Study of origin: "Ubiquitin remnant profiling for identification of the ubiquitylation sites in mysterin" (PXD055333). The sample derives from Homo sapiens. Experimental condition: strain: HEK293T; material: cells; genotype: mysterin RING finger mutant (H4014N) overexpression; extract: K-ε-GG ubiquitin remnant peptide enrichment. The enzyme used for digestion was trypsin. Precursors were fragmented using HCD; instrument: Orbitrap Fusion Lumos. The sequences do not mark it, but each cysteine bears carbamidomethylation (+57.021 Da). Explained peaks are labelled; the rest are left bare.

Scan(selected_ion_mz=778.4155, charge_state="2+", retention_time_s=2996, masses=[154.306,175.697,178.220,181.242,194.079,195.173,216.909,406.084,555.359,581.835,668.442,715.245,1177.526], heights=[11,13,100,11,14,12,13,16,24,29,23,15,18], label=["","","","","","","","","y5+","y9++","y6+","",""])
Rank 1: YTEHK(+114.04)DIPLGIR (prob. 90%)
Modified residues: a diglycine remnant of ubiquitin on K5
Mass error: +0.6 ppm
Share of listed intensity explained: 25%
Cleavages seen: 3 of 11
From protein: Nuclear protein localization protein 4 homolog (NPLOC4, Q8TAT6)
Location: 256-267
Taxon: Homo sapiens
Observed mass: 1554.816 Da